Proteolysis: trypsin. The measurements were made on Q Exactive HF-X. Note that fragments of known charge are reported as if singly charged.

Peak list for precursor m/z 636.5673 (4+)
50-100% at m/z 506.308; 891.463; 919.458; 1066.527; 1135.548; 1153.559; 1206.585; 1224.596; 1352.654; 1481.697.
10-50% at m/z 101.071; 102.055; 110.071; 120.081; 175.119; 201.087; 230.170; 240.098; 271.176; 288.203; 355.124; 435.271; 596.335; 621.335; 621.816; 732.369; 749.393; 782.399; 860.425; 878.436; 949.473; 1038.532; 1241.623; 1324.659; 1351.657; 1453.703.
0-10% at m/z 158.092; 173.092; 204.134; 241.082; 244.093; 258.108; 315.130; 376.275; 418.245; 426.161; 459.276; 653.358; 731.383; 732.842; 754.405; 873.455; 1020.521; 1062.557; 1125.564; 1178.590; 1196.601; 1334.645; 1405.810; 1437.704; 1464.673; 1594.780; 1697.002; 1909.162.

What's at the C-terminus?
R (arginine).

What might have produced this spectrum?
(tmt)-ATGHGEHFSAQELAEQDAFLR
Confidence: almost certain
Other contenders: none in contention

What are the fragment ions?
m/z 175.119: y1 +R
m/z 288.203: y2 +L
m/z 435.271: y3 +F
m/z 506.308: y4 +A
m/z 621.335: y5 +D
m/z 749.393: y6 +Q
m/z 878.436: y7 +E
m/z 949.473: y8 +A
m/z 1062.557: y9 +L
m/z 459.276: b3 +(tmt)-ATG
m/z 596.335: b4 +H
m/z 653.358: b5 +G
m/z 782.399: b6 +E
m/z 919.458: b7 +H
m/z 1066.527: b8 +F
m/z 1153.559: b9 +S
m/z 1224.596: b10 +A
m/z 1352.654: b11 +Q
m/z 1481.697: b12 +E
m/z 1594.780: b13 +L
m/z 158.092: y1-17
m/z 271.176: y2-17
m/z 418.245: y3-17
m/z 731.383: y6-18
m/z 732.369: y6-17
m/z 860.425: y7-18
m/z 1135.548: b9-18
m/z 1206.585: b10-18
m/z 1334.645: b11-18
m/z 1464.673: b12-17
m/z 732.842: b12-17^2+
m/z 754.405: a6
m/z 891.463: a7
m/z 1038.532: a8
m/z 1125.564: a9
m/z 1196.601: a10
m/z 1324.659: a11
m/z 1453.703: a12
m/z 173.092: internal AE-28
m/z 201.087: internal AE
m/z 240.098: internal QE-18
m/z 244.093: internal QD
m/z 258.108: internal QE
m/z 315.130: internal QDA
m/z 101.071: Q immonium
m/z 102.055: E immonium
m/z 110.071: H immonium
m/z 120.081: F immonium
m/z 230.170: whole tag

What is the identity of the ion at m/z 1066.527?
The ion b8 accounts for m/z 1066.527: the first 8 residues (ATGHGEHF), charge 1+.

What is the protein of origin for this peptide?
Uridylate-specific endoribonuclease (ENDOU, P21128), residues 212 to 232.

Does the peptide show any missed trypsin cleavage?
None.

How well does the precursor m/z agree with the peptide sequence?
Theory gives m/z 636.5674; the error is then -0.1 ppm.